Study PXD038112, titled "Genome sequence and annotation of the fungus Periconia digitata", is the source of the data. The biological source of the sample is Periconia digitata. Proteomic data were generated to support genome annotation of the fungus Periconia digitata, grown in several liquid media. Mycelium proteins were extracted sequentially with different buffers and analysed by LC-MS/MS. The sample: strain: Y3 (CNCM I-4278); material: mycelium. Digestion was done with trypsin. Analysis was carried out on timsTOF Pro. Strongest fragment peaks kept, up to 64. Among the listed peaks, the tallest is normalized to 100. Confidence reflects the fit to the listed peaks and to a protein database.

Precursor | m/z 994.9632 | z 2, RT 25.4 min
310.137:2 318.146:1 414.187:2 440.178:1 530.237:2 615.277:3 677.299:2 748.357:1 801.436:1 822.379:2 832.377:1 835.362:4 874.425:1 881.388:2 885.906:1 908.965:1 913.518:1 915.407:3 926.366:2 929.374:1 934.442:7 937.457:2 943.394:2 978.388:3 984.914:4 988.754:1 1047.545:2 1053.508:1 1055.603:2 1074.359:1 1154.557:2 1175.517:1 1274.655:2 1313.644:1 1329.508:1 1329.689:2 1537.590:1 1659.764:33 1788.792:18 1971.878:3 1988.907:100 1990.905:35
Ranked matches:
  SIEPEPDSSIVSANSDDVK (confidence 0.90)
PTMs: none
Monoisotopic mass: 1987.9222 Da
Error: -5.2 ppm
Bonds covered: 7 of 18
From protein: AB hydrolase-1 domain-containing protein (PDIGIT_LOCUS8781, A0A9W4UIW7)
Residues: 250-268
Organism: Periconia digitata
Order not fixed by the main ion series: S1-I2, P4-S9, N14-K19
Identified fragments: 677.299 = y6, 748.357 = y7, 885.906 = y17-H2O²⁺, 934.442 = y9, 1047.545 = y10, 1154.557 = b11, 1659.764 = y16, 1788.792 = y17